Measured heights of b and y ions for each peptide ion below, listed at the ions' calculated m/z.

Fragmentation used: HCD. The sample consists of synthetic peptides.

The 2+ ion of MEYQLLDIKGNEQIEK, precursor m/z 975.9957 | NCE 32
147.113	234	y1
261.090	999	b2
276.155	374	y2
389.239	192	y3
424.154	398	b3
517.298	122	y4
529.796	36	y9++
552.212	450	b4
587.309	24	y10++
643.851	42	y11++
646.341	78	y5
653.329	54	b11++
665.296	373	b5
700.393	92	y12++
717.850	22	b12++
760.384	110	y6
764.422	98	y13++
778.380	118	b6
781.880	25	b13++
817.405	684	y7
845.954	277	y14++
893.407	194	b7
910.475	78	y15++
945.500	588	y8
1006.491	59	b8
1058.584	474	y9
1173.611	687	y10
1191.608	41	b10
1286.695	622	y11
1399.779	335	y12
1434.693	44	b12
1527.838	56	y13
1562.752	37	b13
1690.901	36	y14

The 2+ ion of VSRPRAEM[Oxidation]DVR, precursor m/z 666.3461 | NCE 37
175.119	92	y1
274.187	999	y2
343.209	68	b3
389.214	25	y3
529.756	23	b9++
1058.505	49	b9

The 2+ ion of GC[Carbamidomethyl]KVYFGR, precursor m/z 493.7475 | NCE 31
175.119	72	y1
218.059	160	b2
232.140	64	y2
346.154	76	b3
379.209	165	y3
385.221	183	y6++
445.223	199	b4
465.237	91	y7++
542.272	960	y4
608.286	28	b5
641.341	999	y5
755.354	14	b6
769.436	489	y6
812.376	13	b7

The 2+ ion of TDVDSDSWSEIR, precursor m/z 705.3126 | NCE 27
175.119	119	y1
217.082	846	b2
288.203	163	y2
316.150	199	b3
417.246	96	y3
431.177	192	b4
490.228	17	y8++
504.278	328	y4
518.209	50	b5
547.741	8	y9++
597.275	95	y10++
633.236	47	b6
654.789	4	y11++
690.357	241	y5
720.268	30	b7
777.389	402	y6
892.416	331	y7
906.348	21	b8
979.448	629	y8
993.380	3	b9
1094.475	999	y9
1193.543	322	y10
1235.506	3	b11
1308.570	31	y11

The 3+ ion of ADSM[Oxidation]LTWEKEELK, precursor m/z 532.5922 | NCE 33
147.113	736	y1
187.071	999	b2
260.197	848	y2
274.103	136	b3
323.692	57	y5++
388.213	41	y6++
389.239	160	y3
421.139	53	b4
481.253	353	y7++
518.282	358	y4
531.777	732	y8++
588.319	752	y9++
635.271	26	b6
646.377	493	y5
661.837	353	y10++
705.353	883	y11++
762.866	470	y12++
775.420	504	y6
961.499	698	y7
1062.547	653	y8
1175.631	293	y9

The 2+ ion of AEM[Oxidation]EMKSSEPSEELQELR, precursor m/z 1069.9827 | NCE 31
175.119	64	y1
288.203	134	y2
348.122	57	b3
417.246	48	y3
477.165	294	b4
545.304	46	y4
608.205	207	b5
658.388	123	y5
766.384	180	y13++
787.431	54	y6
823.332	139	b7
831.904	187	y14++
969.943	188	y16++
1039.407	155	b9
1100.558	999	y9
1229.601	158	y10
1316.633	311	y11
1403.665	625	y12
1531.760	222	y13

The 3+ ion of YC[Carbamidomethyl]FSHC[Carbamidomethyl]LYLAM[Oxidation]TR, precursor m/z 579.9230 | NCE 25
175.119	11	y1
247.623	41	y4++
276.167	25	y2
304.165	76	y5++
324.101	279	b2
385.697	65	y6++
423.202	115	y3
428.149	154	b6++
484.691	185	b7++
494.239	555	y4
522.254	28	y8++
566.223	142	b8++
590.784	163	y9++
607.323	561	y5
622.765	54	b9++
634.300	137	y10++
695.261	36	b5
707.834	999	y11++
770.387	424	y6
787.849	570	y12++
855.291	56	b6
883.471	80	y7
968.375	234	b7
1043.501	65	y8
1131.439	149	b8
1244.523	10	b9

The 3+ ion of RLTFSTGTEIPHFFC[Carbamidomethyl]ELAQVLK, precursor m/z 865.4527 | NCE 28
147.113	149	y1
260.197	140	y2
359.265	53	y3
497.254	91	b9++
670.852	262	b12++
744.386	167	b13++
744.887	792	y12++
801.429	80	y13++
865.950	999	y14++
962.457	256	b16++
993.500	340	b9
1018.999	102	b17++
1054.517	167	b18++
1106.584	436	b10
1107.587	395	y9
1118.546	269	b19++
1168.081	149	b20++
1224.623	89	b21++
1254.655	236	y10
1488.767	152	y12

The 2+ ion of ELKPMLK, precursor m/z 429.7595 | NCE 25
147.113	489	y1
243.134	68	b2
260.197	172	y2
308.696	136	y5++
365.238	185	y6++
391.237	71	y3
488.290	999	y4
599.322	25	b5
616.385	385	y5
712.406	156	b6

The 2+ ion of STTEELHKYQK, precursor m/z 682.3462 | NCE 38
147.113	517	y1
189.087	792	b2
275.171	452	y2
438.235	999	y3
566.330	935	y4
703.389	980	y5
816.473	477	y6
945.515	617	y7
1074.558	372	y8
1175.605	477	y9

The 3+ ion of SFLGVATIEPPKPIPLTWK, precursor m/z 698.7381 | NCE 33
147.113	149	y1
235.108	999	b2
333.192	232	y2
348.192	164	b3
405.213	153	b4
434.240	133	y3
504.282	56	b5
588.861	883	y10++
644.377	515	y5
653.382	65	y11++
709.924	50	y12++
760.448	335	y13++
795.966	651	y14++
845.501	202	y15++
854.513	256	y7
874.011	797	y16++
930.553	338	y17++
1079.661	181	y9
1176.714	854	y10
1305.757	184	y11
1418.841	63	y12

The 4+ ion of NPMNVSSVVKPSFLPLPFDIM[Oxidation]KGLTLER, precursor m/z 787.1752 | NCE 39
175.119	810	y1
209.126	44	y3++
212.103	467	b2
304.162	165	y2
343.143	900	b3
408.751	77	y7++
417.246	612	y3
457.186	293	b4
479.259	38	y12+++
482.268	150	y8++
518.293	232	y4
538.810	57	y9++
556.255	291	b5
596.324	111	y10++
631.377	192	y5
669.858	101	y11++
688.399	999	y6
718.384	990	y12++
774.926	105	y13++
816.494	542	y7
823.453	210	y14++
879.995	77	y15++
963.529	205	y8
1045.571	94	y18++
1076.613	150	y9
1191.640	115	y10
1435.761	317	y12
1645.898	151	y14

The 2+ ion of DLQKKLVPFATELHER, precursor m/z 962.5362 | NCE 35
175.119	63	y1
229.118	138	b2
304.162	24	y2
357.177	97	b3
441.220	34	y3
485.272	16	b4
550.280	9	y9++
554.305	81	y4
613.367	92	b5
683.347	9	y5
720.404	9	y12++
726.451	161	b6
784.395	28	y6
825.519	134	b7
855.432	23	y7
1002.500	34	y8
1099.553	999	y9
1198.621	305	y10
1311.706	315	y11
1439.801	195	y12
1567.896	43	y13